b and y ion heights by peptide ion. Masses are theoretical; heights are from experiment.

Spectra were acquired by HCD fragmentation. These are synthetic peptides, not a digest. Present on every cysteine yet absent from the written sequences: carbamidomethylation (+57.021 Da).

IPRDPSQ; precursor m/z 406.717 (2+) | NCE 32
mass=147.076, height=21 "y1"
mass=234.108, height=2 "y2"
mass=241.640, height=2 "b4++"
mass=331.161, height=4 "y3"
mass=350.175, height=11 "y6++"
mass=367.245, height=2 "b3"
mass=446.188, height=2 "y4"
mass=482.272, height=11 "b4"
mass=602.289, height=8 "y5"
mass=666.357, height=6 "b6"
mass=699.342, height=100 "y6"

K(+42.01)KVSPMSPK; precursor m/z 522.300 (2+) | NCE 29
mass=147.113, height=8 "y1"
mass=244.166, height=72 "y2"
mass=299.208, height=49 "b2"
mass=331.198, height=20 "y3"
mass=398.276, height=27 "b3"
mass=400.720, height=3 "b7++"
mass=437.247, height=9 "y8++"
mass=449.247, height=3 "b8++"
mass=462.238, height=2 "y4"
mass=485.308, height=12 "b4"
mass=559.291, height=27 "y5"
mass=646.323, height=48 "y6"
mass=713.401, height=10 "b6"
mass=745.391, height=100 "y7"
mass=800.433, height=37 "b7"
mass=873.486, height=20 "y8"

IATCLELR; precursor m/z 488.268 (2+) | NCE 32
mass=175.119, height=15 "y1"
mass=185.128, height=49 "b2"
mass=286.176, height=5 "b3"
mass=288.203, height=36 "y2"
mass=345.684, height=12 "y5++"
mass=396.208, height=10 "y6++"
mass=417.246, height=26 "y3"
mass=446.207, height=1 "b4"
mass=530.330, height=51 "y4"
mass=690.360, height=44 "y5"
mass=791.408, height=100 "y6"
mass=862.445, height=59 "y7"

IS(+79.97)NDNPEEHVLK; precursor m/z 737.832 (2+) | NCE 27
mass=147.113, height=24 "y1"
mass=260.197, height=22 "y2"
mass=359.265, height=8 "y3"
mass=483.256, height=17 "y8++"
mass=496.324, height=14 "y4"
mass=540.770, height=7 "y9++"
mass=597.791, height=14 "y10++"
mass=625.367, height=10 "y5"
mass=681.290, height=6 "y11++"
mass=851.462, height=100 "y7"
mass=965.505, height=35 "y8"
mass=1080.532, height=12 "y9"
mass=1194.575, height=7 "y10"

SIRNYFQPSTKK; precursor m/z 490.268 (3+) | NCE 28
mass=147.113, height=3 "y1"
mass=201.123, height=2 "b2"
mass=275.208, height=4 "y2"
mass=280.674, height=19 "y5++"
mass=317.669, height=5 "b5++"
mass=357.224, height=2 "b3"
mass=376.255, height=5 "y3"
mass=391.203, height=7 "b6++"
mass=455.233, height=3 "b7++"
mass=463.287, height=9 "y4"
mass=471.267, height=7 "b4"
mass=560.340, height=100 "y5"
mass=634.331, height=43 "b5"
mass=634.841, height=5 "y10++"
mass=688.399, height=5 "y6"
mass=781.399, height=41 "b6"
mass=835.467, height=1 "y7"
mass=909.458, height=12 "b7"

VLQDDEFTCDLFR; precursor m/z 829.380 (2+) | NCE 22
mass=175.119, height=10 "y1"
mass=213.160, height=22 "b2"
mass=322.187, height=14 "y2"
mass=341.218, height=20 "b3"
mass=435.271, height=8 "y3"
mass=456.245, height=10 "b4"
mass=550.298, height=10 "y4"
mass=571.272, height=10 "b5"
mass=700.315, height=10 "b6"
mass=710.329, height=24 "y5"
mass=723.304, height=100 "y11++"
mass=779.846, height=25 "y12++"
mass=811.377, height=45 "y6"
mass=847.383, height=8 "b7"
mass=948.431, height=4 "b8"
mass=958.445, height=31 "y7"
mass=1087.488, height=14 "y8"
mass=1202.515, height=16 "y9"
mass=1223.489, height=2 "b10"
mass=1317.542, height=39 "y10"
mass=1336.573, height=2 "b11"
mass=1445.600, height=20 "y11"

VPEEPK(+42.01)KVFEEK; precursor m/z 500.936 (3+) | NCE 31
mass=147.113, height=13 "y1"
mass=197.128, height=6 "b2"
mass=276.155, height=25 "y2"
mass=326.171, height=4 "b3"
mass=390.219, height=4 "y6++"
mass=405.198, height=4 "y3"
mass=425.737, height=6 "b7++"
mass=455.214, height=4 "b4"
mass=475.271, height=4 "y7++"
mass=523.798, height=56 "y8++"
mass=552.266, height=21 "y4"
mass=588.319, height=10 "y9++"
mass=651.335, height=23 "y5"
mass=652.840, height=25 "y10++"
mass=701.367, height=100 "y11++"
mass=779.430, height=13 "y6"
mass=850.467, height=2 "b7"
mass=949.535, height=4 "y7"
mass=1046.588, height=37 "y8"
mass=1175.631, height=8 "y9"
mass=1304.673, height=4 "y10"

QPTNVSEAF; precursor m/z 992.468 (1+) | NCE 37
mass=166.086, height=100 "y1"
mass=226.119, height=94 "b2"
mass=237.123, height=65 "y2"
mass=327.166, height=76 "b3"
mass=441.209, height=59 "b4"
mass=827.389, height=59 "b8"

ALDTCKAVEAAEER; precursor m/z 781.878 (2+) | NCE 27
mass=175.119, height=14 "y1"
mass=185.128, height=12 "b2"
mass=300.155, height=11 "b3"
mass=304.162, height=32 "y2"
mass=401.203, height=13 "b4"
mass=433.204, height=7 "y3"
mass=501.764, height=8 "y9++"
mass=504.241, height=12 "y4"
mass=561.234, height=13 "b5"
mass=575.278, height=32 "y5"
mass=581.780, height=19 "y10++"
mass=632.304, height=65 "y11++"
mass=689.329, height=12 "b6"
mass=689.817, height=63 "y12++"
mass=704.321, height=46 "y6"
mass=746.359, height=16 "y13++"
mass=760.366, height=31 "b7"
mass=803.389, height=57 "y7"
mass=859.434, height=20 "b8"
mass=874.427, height=100 "y8"
mass=988.477, height=13 "b9"
mass=1002.521, height=45 "y9"
mass=1059.514, height=6 "b10"
mass=1130.551, height=3 "b11"
mass=1162.552, height=26 "y10"
mass=1259.594, height=10 "b12"
mass=1263.600, height=9 "y11"
mass=1378.627, height=11 "y12"
mass=1388.636, height=6 "b13"

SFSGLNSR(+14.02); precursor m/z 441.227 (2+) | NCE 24
mass=235.108, height=25 "b2"
mass=276.167, height=2 "y2"
mass=322.140, height=4 "b3"
mass=324.177, height=4 "y6++"
mass=390.210, height=11 "y3"
mass=397.711, height=3 "y7++"
mass=503.294, height=5 "y4"
mass=560.315, height=20 "y5"
mass=647.347, height=100 "y6"

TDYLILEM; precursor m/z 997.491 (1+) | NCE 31
mass=217.082, height=11 "b2"
mass=279.101, height=6 "y2"
mass=380.145, height=100 "b3"
mass=392.185, height=17 "y3"
mass=493.229, height=71 "b4"
mass=505.269, height=7 "y4"
mass=606.313, height=24 "b5"

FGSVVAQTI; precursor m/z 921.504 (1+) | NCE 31
mass=132.102, height=30 "y1"
mass=205.097, height=22 "b2"
mass=233.150, height=37 "y2"
mass=292.129, height=82 "b3"
mass=361.208, height=21 "y3"
mass=391.198, height=100 "b4"
mass=432.245, height=10 "y4"
mass=490.266, height=40 "b5"
mass=531.314, height=6 "y5"
mass=561.303, height=24 "b6"
mass=689.362, height=13 "b7"
mass=790.409, height=12 "b8"

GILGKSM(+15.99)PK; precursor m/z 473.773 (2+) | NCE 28
mass=147.113, height=17 "y1"
mass=171.113, height=40 "b2"
mass=244.166, height=32 "y2"
mass=284.197, height=11 "b3"
mass=332.178, height=5 "y6++"
mass=388.720, height=100 "y7++"
mass=445.262, height=5 "y8++"
mass=478.233, height=14 "y4"
mass=606.328, height=12 "y5"
mass=663.349, height=97 "y6"
mass=703.381, height=9 "b7"
mass=776.433, height=79 "y7"

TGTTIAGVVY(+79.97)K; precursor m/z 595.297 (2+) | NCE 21
mass=147.113, height=6 "y1"
mass=159.076, height=5 "b2"
mass=260.124, height=11 "b3"
mass=361.172, height=8 "b4"
mass=390.142, height=11 "y2"
mass=465.738, height=2 "y8++"
mass=474.256, height=19 "b5"
mass=489.211, height=15 "y3"
mass=516.262, height=12 "y9++"
mass=544.773, height=2 "y10++"
mass=545.293, height=14 "b6"
mass=588.279, height=7 "y4"
mass=645.301, height=62 "y5"
mass=701.383, height=5 "b8"
mass=716.338, height=100 "y6"
mass=800.451, height=2 "b9"
mass=829.422, height=25 "y7"
mass=930.470, height=19 "y8"
mass=1031.517, height=5 "y9"
mass=1043.481, height=2 "b10"
mass=1088.539, height=1 "y10"